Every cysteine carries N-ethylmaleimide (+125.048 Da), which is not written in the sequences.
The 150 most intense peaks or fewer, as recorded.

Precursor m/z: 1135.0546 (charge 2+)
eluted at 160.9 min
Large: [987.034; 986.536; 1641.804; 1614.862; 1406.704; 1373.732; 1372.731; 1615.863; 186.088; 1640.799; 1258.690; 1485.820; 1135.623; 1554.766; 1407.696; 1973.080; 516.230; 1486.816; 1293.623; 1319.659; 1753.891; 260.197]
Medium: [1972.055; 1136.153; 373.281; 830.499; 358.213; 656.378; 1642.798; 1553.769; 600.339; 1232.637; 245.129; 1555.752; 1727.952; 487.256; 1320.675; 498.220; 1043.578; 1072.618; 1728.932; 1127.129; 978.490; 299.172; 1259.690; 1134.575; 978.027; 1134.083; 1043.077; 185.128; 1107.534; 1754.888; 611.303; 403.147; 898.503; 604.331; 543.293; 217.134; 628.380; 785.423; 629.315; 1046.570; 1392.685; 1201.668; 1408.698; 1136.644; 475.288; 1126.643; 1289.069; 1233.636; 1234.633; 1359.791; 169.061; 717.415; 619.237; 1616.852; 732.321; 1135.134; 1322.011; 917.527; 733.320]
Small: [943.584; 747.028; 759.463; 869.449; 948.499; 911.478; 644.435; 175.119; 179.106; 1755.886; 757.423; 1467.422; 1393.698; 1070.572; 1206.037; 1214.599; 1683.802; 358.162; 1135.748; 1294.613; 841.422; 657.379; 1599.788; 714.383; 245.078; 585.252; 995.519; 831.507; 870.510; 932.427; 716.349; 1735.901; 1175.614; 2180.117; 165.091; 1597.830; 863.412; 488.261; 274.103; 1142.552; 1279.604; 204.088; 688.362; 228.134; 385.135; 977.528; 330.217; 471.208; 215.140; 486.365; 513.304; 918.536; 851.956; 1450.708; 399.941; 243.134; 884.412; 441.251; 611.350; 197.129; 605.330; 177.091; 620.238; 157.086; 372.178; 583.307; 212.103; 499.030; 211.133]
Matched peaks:
260.20: y2
274.10: b3
358.16: int DEL
385.14: b4-H2O
403.15: b4
475.29: y4
498.22: b5-H2O
516.23: b5
604.33: y5
605.33: y5 13C
611.30: b6-H2O
629.32: b6
716.35: b7
717.42: y6
830.50: y7
831.51: y7 13C
863.41: b8
917.53: y8
918.54: y8 13C
932.43: b9-H2O
1046.57: y9
1175.61: y10
1232.64: y11
1233.64: y11 13C
1234.63: y11 13C2
1319.66: y12
1406.70: y13
1407.70: y13 13C
1408.70: y13 13C2
1553.77: y14
1554.77: y14 13C
1640.80: y15
1641.80: y15 13C
1642.80: y15 13C2
1753.89: y16
1754.89: y16 13C
1755.89: y16 13C2
Proposed peptides:
1. SADELLSFSSGEESLLESQIK - strong, 90%
Modifications: none; Monoisotopic mass: 2268.1009 Da; Precursor error: -2.8 ppm; Explained intensity: 28%; Source protein: T-complex protein 1 subunit theta (CCT8, Q7K3J0); Measured neutral mass: 2268.095 Da
Likely also present: GQLPFIELNGEEIADSAIIIK [z=2] - b2 186.09, b3 299.17, y3 373.28, y4 486.37, b5 543.29, y6 644.44, b6 656.38, y7 759.46, b7 785.42, b8 898.50, y9 943.58, y11 1201.67, y12 1258.69, y13 1372.73, y14 1485.82, y15 1614.86, y16 1727.95, y18 1972.06

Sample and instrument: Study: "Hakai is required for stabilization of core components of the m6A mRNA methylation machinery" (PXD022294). Sample species: Drosophila melanogaster. Conditions of this sample: strain: S2R+; material: cells; silac mix: Hakai knockdown (heavy) vs lacZ control knockdown (light), forward. Protease: trypsin. For these measurements the instrument was Q Exactive Plus and fragmentation was done by HCD.